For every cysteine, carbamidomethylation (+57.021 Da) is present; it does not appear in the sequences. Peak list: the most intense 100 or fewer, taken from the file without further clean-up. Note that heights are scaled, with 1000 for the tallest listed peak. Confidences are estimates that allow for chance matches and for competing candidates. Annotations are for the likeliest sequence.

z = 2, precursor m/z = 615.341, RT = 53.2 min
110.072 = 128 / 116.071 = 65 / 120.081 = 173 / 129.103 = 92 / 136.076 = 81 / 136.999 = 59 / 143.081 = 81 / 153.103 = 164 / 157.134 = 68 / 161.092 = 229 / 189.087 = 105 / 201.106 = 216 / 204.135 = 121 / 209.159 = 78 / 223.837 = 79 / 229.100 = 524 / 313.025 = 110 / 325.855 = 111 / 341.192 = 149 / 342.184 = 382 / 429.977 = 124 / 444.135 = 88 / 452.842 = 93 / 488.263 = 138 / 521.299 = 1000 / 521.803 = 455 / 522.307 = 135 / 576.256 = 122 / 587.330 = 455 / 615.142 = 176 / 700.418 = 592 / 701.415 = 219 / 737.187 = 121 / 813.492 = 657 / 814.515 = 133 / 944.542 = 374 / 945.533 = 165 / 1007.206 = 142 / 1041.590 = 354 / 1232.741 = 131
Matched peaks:
- y2 +GK, 204.135
- y3 +H, 341.192
- y4 +F, 488.263
- y5 +V, 587.330
- y6 +I, 700.418
- y7 +L, 813.492
- y8 +M, 944.542
- y9 +P, 1041.590
- y9²⁺, 521.299
- b2 +TS, 189.087
- y1-H2O, 129.103
- a2, 161.092
- PM-CO internal, 201.106
- PM internal, 229.100
- PML internal, 342.184
- imm H, 110.072
- imm F, 120.081
- y9²⁺+i, 521.803
- y9²⁺+2i, 522.307
Candidate peptides: {"TSPMLIVFHGK": "secure, 99%"}
Mods: none
Calculated mass: 1228.6638 Da
Cleavages seen: 8 of 10
Source protein: Glycosyltransferase 8 domain-containing protein 2 (GLT8D2, Q9H1C3)
Location: 270-280
Protein's organism: Homo sapiens

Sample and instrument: Biological source: Homo sapiens. Method used for fragmentation: HCD.